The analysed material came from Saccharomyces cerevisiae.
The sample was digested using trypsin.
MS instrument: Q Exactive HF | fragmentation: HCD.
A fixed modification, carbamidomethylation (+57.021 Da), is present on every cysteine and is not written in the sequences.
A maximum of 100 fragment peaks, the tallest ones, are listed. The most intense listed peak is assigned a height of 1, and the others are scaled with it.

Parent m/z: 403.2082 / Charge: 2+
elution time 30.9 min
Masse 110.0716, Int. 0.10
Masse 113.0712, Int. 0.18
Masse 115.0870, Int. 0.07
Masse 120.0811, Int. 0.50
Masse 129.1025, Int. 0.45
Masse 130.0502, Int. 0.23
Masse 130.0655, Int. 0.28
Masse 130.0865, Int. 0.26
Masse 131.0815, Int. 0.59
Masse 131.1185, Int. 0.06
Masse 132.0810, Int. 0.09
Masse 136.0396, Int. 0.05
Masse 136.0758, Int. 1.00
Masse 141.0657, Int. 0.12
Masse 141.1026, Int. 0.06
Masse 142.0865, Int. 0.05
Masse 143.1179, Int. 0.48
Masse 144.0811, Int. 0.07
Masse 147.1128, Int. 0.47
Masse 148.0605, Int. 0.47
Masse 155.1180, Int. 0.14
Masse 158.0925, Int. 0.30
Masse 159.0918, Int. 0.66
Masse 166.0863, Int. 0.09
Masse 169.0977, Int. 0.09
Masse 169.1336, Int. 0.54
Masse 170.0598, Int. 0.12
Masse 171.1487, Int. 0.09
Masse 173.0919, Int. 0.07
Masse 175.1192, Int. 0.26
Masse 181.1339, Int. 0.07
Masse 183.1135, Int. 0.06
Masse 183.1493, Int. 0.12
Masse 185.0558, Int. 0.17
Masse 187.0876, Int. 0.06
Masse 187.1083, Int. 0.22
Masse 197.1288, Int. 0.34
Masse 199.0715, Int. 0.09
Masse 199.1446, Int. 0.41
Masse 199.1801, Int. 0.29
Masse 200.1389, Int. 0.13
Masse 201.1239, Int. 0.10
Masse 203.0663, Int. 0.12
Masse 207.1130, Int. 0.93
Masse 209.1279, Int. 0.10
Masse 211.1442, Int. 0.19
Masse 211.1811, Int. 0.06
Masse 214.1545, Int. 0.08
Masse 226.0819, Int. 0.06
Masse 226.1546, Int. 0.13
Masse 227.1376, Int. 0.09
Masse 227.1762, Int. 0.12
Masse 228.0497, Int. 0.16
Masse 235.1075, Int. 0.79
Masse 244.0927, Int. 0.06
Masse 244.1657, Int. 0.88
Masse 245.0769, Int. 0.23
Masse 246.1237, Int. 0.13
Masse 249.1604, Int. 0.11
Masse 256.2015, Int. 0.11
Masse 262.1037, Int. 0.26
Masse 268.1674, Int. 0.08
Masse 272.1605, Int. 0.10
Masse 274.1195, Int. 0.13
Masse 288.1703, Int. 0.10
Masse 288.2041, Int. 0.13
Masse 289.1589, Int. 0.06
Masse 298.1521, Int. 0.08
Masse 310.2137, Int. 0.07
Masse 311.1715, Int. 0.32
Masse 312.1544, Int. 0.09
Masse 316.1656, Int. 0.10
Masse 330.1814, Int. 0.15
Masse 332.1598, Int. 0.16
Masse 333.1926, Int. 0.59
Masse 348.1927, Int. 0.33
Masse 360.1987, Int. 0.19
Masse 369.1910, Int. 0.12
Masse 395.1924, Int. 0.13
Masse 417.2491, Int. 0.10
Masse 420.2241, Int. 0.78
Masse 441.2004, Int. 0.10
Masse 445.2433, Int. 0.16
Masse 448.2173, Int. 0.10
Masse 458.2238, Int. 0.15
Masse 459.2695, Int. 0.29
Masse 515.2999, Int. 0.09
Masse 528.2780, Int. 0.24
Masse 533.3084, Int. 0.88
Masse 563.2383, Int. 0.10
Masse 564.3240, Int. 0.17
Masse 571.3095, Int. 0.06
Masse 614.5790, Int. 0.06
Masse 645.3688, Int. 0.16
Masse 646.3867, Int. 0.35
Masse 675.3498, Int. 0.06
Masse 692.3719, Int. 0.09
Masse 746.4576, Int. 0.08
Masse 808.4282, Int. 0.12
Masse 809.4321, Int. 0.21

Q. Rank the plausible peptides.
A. AYLPVNE [high, 95%]

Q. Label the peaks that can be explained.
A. 130.0502 = y1-H2O | 136.0758 = Imm-Y | 148.0605 = y1 | 207.1130 = a2 | 235.1075 = b2 | 244.0927 = y2-H2O | 245.0769 = y2-NH3 | 262.1037 = y2 | 310.2137 = internal LPV | 311.1715 = internal PVN | 330.1814 = b3-H2O | 348.1927 = b3 | 417.2491 = a4 | 441.2004 = y4-NH3 | 445.2433 = b4 | 458.2238 = y4 | 571.3095 = y5

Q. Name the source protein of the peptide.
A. Elongation factor 2 (EFT1, P32324), residues 770 to 776.